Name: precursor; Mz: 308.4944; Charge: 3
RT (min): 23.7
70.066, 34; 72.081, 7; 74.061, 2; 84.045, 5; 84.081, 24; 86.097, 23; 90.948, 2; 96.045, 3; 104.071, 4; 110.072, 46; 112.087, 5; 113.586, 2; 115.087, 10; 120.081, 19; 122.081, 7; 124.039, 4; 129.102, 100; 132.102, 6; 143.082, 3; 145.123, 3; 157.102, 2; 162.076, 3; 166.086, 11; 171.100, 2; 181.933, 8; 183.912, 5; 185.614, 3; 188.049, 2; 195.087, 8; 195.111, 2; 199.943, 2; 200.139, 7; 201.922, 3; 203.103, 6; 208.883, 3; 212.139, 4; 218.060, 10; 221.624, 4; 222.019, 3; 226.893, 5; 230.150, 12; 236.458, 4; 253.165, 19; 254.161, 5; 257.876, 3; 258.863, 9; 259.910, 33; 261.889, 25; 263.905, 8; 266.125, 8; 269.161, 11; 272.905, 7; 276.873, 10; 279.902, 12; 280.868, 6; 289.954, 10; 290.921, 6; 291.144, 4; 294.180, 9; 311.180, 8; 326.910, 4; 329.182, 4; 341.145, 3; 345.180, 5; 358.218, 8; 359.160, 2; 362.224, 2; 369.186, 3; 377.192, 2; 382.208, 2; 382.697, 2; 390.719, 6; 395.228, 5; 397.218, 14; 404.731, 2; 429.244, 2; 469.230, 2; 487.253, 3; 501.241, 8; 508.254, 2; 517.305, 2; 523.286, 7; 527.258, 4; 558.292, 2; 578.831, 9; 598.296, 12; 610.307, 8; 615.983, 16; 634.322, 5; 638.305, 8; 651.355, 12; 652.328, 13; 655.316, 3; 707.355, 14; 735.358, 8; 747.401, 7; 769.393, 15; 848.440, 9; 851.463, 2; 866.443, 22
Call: GPRSEAGHL
Confidence in the match: 99%
PTMs: none
Elemental formula: C38H62N14O13
Calculated mass: 922.4621 Da
Intensity explained: 26%
Source protein: Histone-lysine N-methyltransferase 2D (KMT2D, O14686)
Location: 4453-4461
Fragment annotation:
| m/z | ion |
|---|---|
| 70.066 | immonium P |
| 84.045 | immonium E-H2O |
| 86.097 | immonium L/I |
| 110.072 | immonium H |
| 112.087 | immonium R-NH3 |
| 132.102 | y(1) |
| 266.125 | internal AGH |
| 269.161 | y(2) |
| 311.180 | b(3) |
| 397.218 | y(4) |
| 508.254 | y(5)-H2O |
| 527.258 | b(5) |
| 598.296 | b(6) |
| 655.316 | b(7) |
| 769.393 | y(7) |
| 848.440 | y(8)-H2O |
| 866.443 | y(8) |

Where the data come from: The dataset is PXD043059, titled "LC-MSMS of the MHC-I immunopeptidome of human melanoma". This one is from Homo sapiens. Recorded for this sample: extract: MHC class I immunoprecipitated peptides. The peptides under study were measured in the absence of a protease digestion step. The experiment used orbitrap as its mass spectrometer.